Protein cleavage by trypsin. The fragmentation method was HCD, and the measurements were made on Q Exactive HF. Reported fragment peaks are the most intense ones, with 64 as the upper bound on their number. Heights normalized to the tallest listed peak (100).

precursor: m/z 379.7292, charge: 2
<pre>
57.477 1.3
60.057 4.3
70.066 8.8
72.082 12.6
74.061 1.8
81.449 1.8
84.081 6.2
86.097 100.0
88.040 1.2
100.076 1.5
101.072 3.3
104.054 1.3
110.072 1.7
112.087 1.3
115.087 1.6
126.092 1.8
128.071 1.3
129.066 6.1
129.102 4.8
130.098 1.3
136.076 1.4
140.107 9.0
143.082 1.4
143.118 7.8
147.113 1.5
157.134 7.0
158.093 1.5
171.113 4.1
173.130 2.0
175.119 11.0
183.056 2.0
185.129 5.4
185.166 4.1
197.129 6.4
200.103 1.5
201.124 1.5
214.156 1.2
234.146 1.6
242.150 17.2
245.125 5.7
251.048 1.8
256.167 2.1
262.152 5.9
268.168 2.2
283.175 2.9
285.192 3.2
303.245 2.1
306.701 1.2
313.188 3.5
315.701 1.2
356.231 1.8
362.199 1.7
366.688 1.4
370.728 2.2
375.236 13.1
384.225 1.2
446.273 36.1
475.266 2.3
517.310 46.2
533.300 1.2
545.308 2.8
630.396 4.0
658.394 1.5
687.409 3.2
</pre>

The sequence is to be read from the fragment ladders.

The precursor, m/z 379.7292 with charge state 2+, has neutral mass 757.444 Da.

y-ion ladder, read starting at the C-terminus, from H2O plus a proton (19.018):
y1 175.119: +156.101 = R
y2 262.152: +87.033 = S
y3 375.236: +113.084 = L/I
y4 446.273: +71.037 = A
y5 517.310: +71.037 = A
y6 630.396: +113.086 = L/I
Gap from the last y ion to MH+: 128.06 = perhaps Q, or A + G (order unknown)

From a start of one proton (1.007), the b ions read from the N-terminal end:
b? 129.066: +128.059 = perhaps Q, or A + G (order unknown)
b? 242.150: +113.084 = L/I
b? 313.188: +71.038 = A
b? 384.225: +71.037 = A
Between the last b ion and the whole peptide (MH+ - H2O): 356.22 = an open gap

So far the sequence reads {128.059}LAALSR, with masses in place of the unread parts. Read L as L or I.

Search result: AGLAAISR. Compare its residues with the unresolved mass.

The gap of 128.059 is AG, calculated 128.059.
Peptide mass: 757.445 Da (calculated).

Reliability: 99%
Explained peaks:
Imm-L/I	86.10
y5	517.31
y4	446.27
b3	242.15
y3	375.24
y1	175.12
int(GL-CO)	143.12
int(LA-CO)	157.13
b2	129.07
y2	262.15
y2-NH3	245.13
int(LA)	185.13
int(GL)	171.11
y6	630.40
b4	313.19
a2	101.07
a4	285.19
precursor-H2O²⁺	370.73
int(LAA)	256.17
int(IS-CO)	173.13
a5	356.23
int(AA-CO)	115.09
y1-NH3	158.09
int(IS)	201.12
int(AA)	143.08
Imm-R-NH3	112.09
a3	214.16
y6²⁺	315.70
b5	384.23